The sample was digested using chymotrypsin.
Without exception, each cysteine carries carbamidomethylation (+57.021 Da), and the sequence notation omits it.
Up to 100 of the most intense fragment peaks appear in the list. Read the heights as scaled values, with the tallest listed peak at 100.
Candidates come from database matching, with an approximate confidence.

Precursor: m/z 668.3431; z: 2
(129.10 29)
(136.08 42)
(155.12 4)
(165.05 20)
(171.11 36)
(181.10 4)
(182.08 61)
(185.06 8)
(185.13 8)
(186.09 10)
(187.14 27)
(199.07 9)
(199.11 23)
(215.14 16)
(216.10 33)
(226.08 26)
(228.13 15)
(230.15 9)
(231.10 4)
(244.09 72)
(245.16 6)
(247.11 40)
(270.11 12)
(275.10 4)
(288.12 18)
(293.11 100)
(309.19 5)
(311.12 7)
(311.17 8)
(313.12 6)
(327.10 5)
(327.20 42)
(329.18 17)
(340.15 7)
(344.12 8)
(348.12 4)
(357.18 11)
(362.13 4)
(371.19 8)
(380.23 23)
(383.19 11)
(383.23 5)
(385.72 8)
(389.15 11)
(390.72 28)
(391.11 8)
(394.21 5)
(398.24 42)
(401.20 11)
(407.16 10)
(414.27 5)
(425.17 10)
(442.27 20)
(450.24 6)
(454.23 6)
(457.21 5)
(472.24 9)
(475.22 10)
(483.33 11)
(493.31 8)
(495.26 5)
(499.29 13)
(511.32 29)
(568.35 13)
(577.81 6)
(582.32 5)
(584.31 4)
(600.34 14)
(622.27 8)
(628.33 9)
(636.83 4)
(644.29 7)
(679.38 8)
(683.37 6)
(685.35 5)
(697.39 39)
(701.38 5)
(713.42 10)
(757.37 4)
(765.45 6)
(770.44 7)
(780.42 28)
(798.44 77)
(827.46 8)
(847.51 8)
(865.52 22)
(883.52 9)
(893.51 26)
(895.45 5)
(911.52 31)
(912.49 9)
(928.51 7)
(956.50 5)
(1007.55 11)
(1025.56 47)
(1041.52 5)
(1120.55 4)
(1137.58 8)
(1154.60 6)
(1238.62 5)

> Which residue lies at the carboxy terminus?
The residue is tyrosine (Y).

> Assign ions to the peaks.
m/z 182.08: y1+
m/z 311.12: y2+
m/z 425.17: y3+
m/z 1137.58: y10+
m/z 1238.62: y11+
m/z 199.11: b2+
m/z 327.20: b3+
m/z 398.24: b4+
m/z 511.32: b5+
m/z 568.35: b6+
m/z 697.39: b7+
m/z 798.44: b8+
m/z 911.52: b9+
m/z 1025.56: b10+
m/z 1154.60: b11+
m/z 577.81: b11++
m/z 293.11: y2-H2O+
m/z 407.16: y3-H2O+
m/z 622.27: y5-NH3+
m/z 1120.55: y10-NH3+
m/z 181.10: b2-H2O+
m/z 309.19: b3-H2O+
m/z 380.23: b4-H2O+
m/z 493.31: b5-H2O+
m/z 679.38: b7-H2O+
m/z 780.42: b8-H2O+
m/z 390.72: b8-H2O++
m/z 893.51: b9-H2O+
m/z 1007.55: b10-H2O+
m/z 171.11: a2+
m/z 483.33: a5+
m/z 770.44: a8+
m/z 883.52: a9+
m/z 185.13: AL internal
m/z 187.14: TL-CO internal
m/z 215.14: TL internal
m/z 216.10: NE-CO internal
m/z 226.08: NE-H2O internal
m/z 228.13: LN internal
m/z 230.15: TK internal
m/z 231.10: ET internal
m/z 244.09: NE internal
m/z 270.11: GET-H2O internal
m/z 288.12: GET internal
m/z 311.17: TLN-H2O internal
m/z 329.18: TLN internal
m/z 357.18: LNE internal
m/z 371.19: ALGE internal
m/z 401.20: LGET internal
m/z 414.27: TKAL internal
m/z 136.08: Imm-Y

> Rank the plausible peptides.
#1 PTKALGETLNEY (prob. 99%)

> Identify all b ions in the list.
b2, b3, b4, b5, b6, b7, b8, b9, b10 and b11.